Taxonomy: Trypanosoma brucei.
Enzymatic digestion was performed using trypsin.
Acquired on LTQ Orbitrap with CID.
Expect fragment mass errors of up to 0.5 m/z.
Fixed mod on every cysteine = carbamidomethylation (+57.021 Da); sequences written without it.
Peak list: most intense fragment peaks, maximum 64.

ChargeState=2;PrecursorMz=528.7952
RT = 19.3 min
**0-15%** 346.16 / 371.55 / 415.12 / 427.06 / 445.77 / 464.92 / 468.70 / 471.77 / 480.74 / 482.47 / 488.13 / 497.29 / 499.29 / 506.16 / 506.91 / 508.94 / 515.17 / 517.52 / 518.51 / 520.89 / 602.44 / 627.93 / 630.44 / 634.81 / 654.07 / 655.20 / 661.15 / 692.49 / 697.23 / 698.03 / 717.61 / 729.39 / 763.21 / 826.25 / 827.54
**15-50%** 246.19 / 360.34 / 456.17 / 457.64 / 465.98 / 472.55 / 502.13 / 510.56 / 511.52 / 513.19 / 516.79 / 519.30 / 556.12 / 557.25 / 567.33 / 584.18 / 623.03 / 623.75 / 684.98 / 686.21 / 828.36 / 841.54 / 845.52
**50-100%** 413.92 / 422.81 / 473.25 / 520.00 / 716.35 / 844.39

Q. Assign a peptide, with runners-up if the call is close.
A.
* IVQNELNAR, 99%

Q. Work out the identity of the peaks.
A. 246.19: y2, 360.34: y3, 422.81: y7++, 473.25: y4, 520.00: p-H2O++, 602.44: y5, 697.23: b6, 716.35: y6, 844.39: y7, 845.52: y7 isotope

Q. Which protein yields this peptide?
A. Kinesin-like protein, putative (Tb11.01.2530, Q383K3), residues 380 to 388.

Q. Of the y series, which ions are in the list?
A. y2, y3, y4, y5, y6 and y7.

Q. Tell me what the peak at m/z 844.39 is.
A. m/z 844.39 is identified as y7, representing the last 7 residues (QNELNAR), charge 1+.

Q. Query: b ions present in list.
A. b6.